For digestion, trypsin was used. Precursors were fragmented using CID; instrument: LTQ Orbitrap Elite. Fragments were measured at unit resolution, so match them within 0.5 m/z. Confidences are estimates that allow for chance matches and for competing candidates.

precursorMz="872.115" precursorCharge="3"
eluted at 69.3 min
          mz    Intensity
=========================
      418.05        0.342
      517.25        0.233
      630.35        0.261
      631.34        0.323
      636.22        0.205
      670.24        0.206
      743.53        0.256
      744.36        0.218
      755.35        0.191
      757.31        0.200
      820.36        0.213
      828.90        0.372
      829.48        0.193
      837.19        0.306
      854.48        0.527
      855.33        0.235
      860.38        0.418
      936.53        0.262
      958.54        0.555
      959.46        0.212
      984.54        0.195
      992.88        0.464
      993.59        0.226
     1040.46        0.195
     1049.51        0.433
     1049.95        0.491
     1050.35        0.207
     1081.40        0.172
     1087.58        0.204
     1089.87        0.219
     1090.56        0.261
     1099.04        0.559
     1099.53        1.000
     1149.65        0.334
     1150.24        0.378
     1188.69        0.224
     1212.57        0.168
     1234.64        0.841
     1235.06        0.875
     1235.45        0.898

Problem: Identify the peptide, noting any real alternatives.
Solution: AIHQDAPSYVEQSTESQILVTGIK
Certainty: confident

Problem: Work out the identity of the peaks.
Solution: y4 at 418.05 | y5 at 517.25 | y6 at 630.35 | y7 at 743.53 | y9 at 958.54 | y10 at 1087.58 | y11 at 1188.69 | b6 at 636.22 | b8 at 820.36 | b12 2+ at 670.24 | b15 2+ at 828.90 | b17 2+ at 936.53 | b18 2+ at 992.88 | b19 2+ at 1049.95 | b20 2+ at 1099.53 | b21 2+ at 1149.65 | b23 2+ at 1235.06 | y8-NH3 at 854.48 | b14-H2O 2+ at 755.35 | b19-H2O 2+ at 1040.46 | y8-NH3 iso1 at 855.33 | y9 iso1 at 959.46

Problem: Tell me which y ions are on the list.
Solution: y4, y5, y6, y7, y9, y10 and y11.

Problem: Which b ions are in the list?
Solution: b6, b8, b12, b15, b17, b18, b19, b20, b21 and b23.

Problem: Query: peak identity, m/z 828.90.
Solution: The annotation at m/z 828.90 is b15 2+, which stands for the first 15 residues (AIHQDAPSYVEQSTE), charge 2+.